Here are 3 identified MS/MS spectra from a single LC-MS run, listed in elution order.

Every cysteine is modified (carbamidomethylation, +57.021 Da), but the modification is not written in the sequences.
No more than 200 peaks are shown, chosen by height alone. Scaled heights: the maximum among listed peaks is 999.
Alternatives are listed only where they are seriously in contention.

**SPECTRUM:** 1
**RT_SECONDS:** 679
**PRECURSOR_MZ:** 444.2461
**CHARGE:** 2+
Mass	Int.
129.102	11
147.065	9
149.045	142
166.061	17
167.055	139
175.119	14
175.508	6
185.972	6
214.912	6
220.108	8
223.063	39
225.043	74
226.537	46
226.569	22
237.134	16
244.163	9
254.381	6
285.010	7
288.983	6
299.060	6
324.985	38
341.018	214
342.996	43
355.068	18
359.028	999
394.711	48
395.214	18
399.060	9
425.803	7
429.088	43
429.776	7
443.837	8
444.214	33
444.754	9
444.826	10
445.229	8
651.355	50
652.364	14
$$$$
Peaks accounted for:
175.119,y1 +R
651.355,y5
394.711,y6 2+ +H
237.134,b2 +VH
220.108,b4-H2O 2+
395.214,y6 2+ 13C
652.364,y5 13C
Candidate sequences:
1. VHGYQKR (good, 90%)

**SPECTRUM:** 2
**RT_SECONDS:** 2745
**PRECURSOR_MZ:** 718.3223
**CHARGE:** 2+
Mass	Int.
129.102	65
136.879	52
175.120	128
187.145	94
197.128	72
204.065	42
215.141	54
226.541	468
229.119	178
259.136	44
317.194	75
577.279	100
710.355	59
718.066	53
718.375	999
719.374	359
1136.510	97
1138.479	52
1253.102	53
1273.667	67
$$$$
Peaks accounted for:
175.120,y1 +R
317.194,y3 +AA
577.279,y5 +ME
229.119,b2 +LD
Candidate sequences:
1. LDASDEEVMEAAR (good, 90%)

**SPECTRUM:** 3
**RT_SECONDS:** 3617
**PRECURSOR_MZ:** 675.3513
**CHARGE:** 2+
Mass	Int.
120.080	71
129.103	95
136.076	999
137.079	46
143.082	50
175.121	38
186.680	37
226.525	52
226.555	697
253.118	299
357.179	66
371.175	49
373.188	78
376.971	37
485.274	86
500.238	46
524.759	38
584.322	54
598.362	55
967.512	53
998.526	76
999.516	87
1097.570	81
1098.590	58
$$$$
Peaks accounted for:
253.118,y2 +YA
143.082,b2 +AA
500.238,b5 +IDE
998.526,b10
1097.570,b11 +V
357.179,internal-AEGV
136.076,imm. Y
137.079,imm. Y 13C
Candidate sequences:
1. AAIDELKAEGVYA (good, 90%)

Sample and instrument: The specimen is from Fomitopsis pinicola. Protein digestion was performed with trypsin. Note that the instrument was Orbitrap Exploris 480.